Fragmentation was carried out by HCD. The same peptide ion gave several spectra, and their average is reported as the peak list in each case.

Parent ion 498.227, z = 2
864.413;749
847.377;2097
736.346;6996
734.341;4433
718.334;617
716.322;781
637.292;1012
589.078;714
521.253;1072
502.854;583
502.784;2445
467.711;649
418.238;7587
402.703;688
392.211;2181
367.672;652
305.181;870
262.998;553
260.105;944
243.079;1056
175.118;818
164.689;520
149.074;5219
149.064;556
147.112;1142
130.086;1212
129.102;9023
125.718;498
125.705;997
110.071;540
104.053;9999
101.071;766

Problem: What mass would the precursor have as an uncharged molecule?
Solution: Mass (neutral) 994.439 Da, computed as (m/z − 1.00728) × 2.

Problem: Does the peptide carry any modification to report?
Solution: None to report.

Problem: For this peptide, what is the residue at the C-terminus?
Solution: Lysine, K.

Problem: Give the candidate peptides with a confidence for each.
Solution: MQSQESSAK
Conf.: 99%

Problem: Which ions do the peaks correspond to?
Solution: 147.112: y1, 305.181: y3, 392.211: y4, 521.253: y5, 736.346: y7, 864.413: y8, 260.105: b2, 129.102: y1-H2O, 130.086: y1-NH3, 718.334: y7-H2O, 847.377: y8-NH3, 243.079: b2-NH3, 101.071: immonium Q, 104.053: immonium M